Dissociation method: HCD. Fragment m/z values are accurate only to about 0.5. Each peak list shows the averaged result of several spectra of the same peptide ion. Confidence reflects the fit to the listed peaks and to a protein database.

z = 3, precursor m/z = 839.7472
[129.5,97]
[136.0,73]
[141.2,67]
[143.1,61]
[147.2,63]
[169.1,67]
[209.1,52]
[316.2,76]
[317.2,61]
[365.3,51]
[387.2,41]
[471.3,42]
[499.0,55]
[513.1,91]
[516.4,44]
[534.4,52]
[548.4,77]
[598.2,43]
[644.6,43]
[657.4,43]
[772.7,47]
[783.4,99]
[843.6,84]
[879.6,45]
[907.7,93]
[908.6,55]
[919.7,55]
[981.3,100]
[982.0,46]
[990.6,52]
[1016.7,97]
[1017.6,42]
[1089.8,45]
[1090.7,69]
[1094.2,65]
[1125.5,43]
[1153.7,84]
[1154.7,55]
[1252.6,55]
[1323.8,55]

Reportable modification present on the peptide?
Yes, list oxidation on M5.

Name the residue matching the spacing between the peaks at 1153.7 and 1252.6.
The gap is 98.9, which matches valine (V), residue mass 99.1.

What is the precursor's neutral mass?
By the relation M = (m/z − 1.00728) × 3, M is 2516.220 Da.

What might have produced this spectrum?
GLPAM(+15.99)AFGAGPAHAVYFSVYEFAK - 99%

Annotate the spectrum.
m/z 981.3: y18++
m/z 783.4: y22+++
m/z 1016.7: y19++
m/z 907.7: y17++
m/z 1153.7: y9+
m/z 843.6: y7+ or y15++
m/z 136.0: Imm-Y
m/z 147.2: y1+
m/z 143.1: a2+
m/z 1323.8: y11+
m/z 1154.7: y9+ iso1
m/z 1252.6: y10+
m/z 990.6: y8+
m/z 365.3: y3+
m/z 657.4: y5+
m/z 598.2: b13++
m/z 1125.5: y21++

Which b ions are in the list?
b13.